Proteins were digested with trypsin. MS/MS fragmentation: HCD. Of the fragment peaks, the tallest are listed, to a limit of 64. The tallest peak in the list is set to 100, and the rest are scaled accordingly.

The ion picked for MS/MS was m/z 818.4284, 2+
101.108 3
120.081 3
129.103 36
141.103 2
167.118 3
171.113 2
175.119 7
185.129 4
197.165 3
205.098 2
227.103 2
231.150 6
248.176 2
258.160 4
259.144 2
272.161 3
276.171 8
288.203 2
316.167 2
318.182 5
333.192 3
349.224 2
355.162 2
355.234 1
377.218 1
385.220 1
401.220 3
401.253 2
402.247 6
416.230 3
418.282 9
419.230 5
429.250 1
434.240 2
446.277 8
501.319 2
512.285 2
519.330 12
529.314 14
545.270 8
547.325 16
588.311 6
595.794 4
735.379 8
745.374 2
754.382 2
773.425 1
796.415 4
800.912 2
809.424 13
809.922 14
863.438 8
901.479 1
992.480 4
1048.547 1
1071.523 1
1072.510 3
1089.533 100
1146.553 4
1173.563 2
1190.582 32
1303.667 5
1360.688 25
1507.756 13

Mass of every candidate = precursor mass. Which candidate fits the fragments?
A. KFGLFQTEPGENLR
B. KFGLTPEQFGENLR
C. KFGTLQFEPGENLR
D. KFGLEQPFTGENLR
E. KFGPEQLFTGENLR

Option B: KFGLTPEQFGENLR.

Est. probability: 99%
Marked peaks:
* 1089.533 = y9
* 1190.582 = y10
* 1360.688 = y12
* 547.325 = b5
* 809.922 = parent-NH3++
* 529.314 = b5-H2O
* 1507.756 = y13
* 809.424 = parent-H2O++
* 519.330 = a5
* 418.282 = a4
* 276.171 = b2
* 446.277 = b4
* 863.438 = y7
* 735.379 = y6
* 545.270 = y9++
* 175.119 = y1
* 588.311 = y5
* 402.247 = y3
* 419.230 = internal FGLT
* 318.182 = internal FGL
* 1303.667 = y11
* 992.480 = y8
* 595.794 = y10++
* 258.160 = b2-H2O
* 333.192 = b3
* 120.081 = immonium F
* 101.108 = a1
* 1072.510 = y9-NH3
* 272.161 = internal GLT
* 754.382 = y13++
* 259.144 = b2-NH3
* 205.098 = internal FG
* 171.113 = internal GL
* 288.203 = y2
* 248.176 = a2
* 316.167 = b3-NH3
* 745.374 = y13-H2O++
* 355.162 = internal PEQ
* 227.103 = internal PE
* 1173.563 = y10-NH3
* 1071.523 = y9-H2O
* 773.425 = b7
* 385.220 = y3-NH3
* 901.479 = b8
* 1048.547 = b9
* 429.250 = b4-NH3